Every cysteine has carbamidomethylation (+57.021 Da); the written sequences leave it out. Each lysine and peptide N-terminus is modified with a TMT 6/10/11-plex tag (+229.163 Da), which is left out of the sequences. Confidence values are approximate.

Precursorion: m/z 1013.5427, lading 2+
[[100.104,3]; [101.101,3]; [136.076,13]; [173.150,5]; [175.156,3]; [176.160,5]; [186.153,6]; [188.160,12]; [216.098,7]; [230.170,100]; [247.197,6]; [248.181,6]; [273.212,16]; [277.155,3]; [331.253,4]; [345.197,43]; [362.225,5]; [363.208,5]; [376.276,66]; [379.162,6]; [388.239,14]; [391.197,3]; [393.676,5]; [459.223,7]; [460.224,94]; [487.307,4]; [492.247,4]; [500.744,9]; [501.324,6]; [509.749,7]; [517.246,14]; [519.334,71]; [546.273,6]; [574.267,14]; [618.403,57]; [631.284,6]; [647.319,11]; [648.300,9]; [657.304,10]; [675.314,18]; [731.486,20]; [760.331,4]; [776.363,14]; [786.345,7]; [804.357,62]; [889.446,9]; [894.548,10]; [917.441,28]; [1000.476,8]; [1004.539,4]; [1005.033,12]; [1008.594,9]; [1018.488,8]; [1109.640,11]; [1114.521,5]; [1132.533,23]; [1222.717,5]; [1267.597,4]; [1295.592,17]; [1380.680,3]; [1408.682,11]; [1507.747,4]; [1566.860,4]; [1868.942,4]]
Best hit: DDGGTEITNYIVE(me)K (90%)
Modified residues: methylation on E13
Monoisotopic mass: 2025.0672 Da
Precursor error: +1.8 ppm
Bonds covered: 13 of 13
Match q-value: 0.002
Fragment ions: imm Y = 136.08 | int(TN) = 216.10 | tag ion = 230.17 | int(YI) = 277.16 | b1 = 345.20 | y1 = 376.28 | int(TNY) = 379.16 | int(NYI) = 391.20 | b2 = 460.22 | int(ITNY) = 492.25 | y2-H2O = 501.32 | b3 = 517.25 | y2 = 519.33 | a4 = 546.27 | b4 = 574.27 | y3 = 618.40 | a5 = 647.32 | b5-H2O = 657.30 | b5 = 675.31 | y4 = 731.49 | a6 = 776.36 | b6-H2O = 786.35 | b6 = 804.36 | a7 = 889.45 | y5 = 894.55 | b7 = 917.44 | b8-H2O = 1000.48 | prec-H2O²⁺ = 1004.54 | prec-NH3²⁺ = 1005.03 | y6 = 1008.59 | b8 = 1018.49 | y7 = 1109.64 | b9-H2O = 1114.52 | b9 = 1132.53 | y8 = 1222.72 | a10 = 1267.60 | b10 = 1295.59 | a11 = 1380.68 | b11 = 1408.68 | b12 = 1507.75 | y12 = 1566.86

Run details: The sample originates from Mus musculus. Recorded for this sample: strain: C57BL/6 background; material: tibialis anterior muscle; health: mixed: healthy and Duchenne muscular dystrophy models; multiplexed genotypes: wild type, mdx, mdx52 (3 mice each); fraction: IEF fraction 09. For digestion, trypsin was used. Acquisition: HCD on Q Exactive.